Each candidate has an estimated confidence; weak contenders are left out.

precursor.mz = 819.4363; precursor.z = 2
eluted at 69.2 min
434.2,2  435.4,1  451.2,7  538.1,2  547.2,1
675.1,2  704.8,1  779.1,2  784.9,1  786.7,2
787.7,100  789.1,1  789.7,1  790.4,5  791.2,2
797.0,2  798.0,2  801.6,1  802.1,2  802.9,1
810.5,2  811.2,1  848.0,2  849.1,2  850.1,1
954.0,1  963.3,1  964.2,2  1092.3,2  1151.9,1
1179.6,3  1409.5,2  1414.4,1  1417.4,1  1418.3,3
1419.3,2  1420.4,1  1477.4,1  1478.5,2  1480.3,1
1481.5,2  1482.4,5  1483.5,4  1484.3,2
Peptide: (+304.21)-ELQDYM(+15.99)SK(+304.21) - strong, 90%
Modifications: a TMTpro tag on the N-terminus, oxidation on M6 and a TMTpro tag on K8 | Chemical formula: C59[13C]14H118N12[15N]4O23S | Theoretical neutral mass: 1636.8628 Da | Bond coverage: 4 of 7 | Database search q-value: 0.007 | Precursor neutral mass: 1636.858 Da | Stretches of unproven order: E1-Q3, Y5-M6
Fragment ions:
451.2 → y1
538.1 → y2
675.1 → b3
790.4 → b4

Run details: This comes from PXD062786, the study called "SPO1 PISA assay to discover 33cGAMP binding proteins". The sample analysed here came from Bacillus phage SPO1. Recorded for this sample: material: phage-infected cell lysate; extract: soluble protein after heat treatment (PISA); multiplexed conditions: buffer control, 3′3′-cGAMP 200 µM, 3′3′-cGG 200 µM; heat gradient 48–58 °C. Digestion of the proteins employed trypsin. The instrument was Orbitrap Eclipse, and the fragmentation method was CID. Low-resolution MS/MS; allow 0.5 m/z on fragment masses.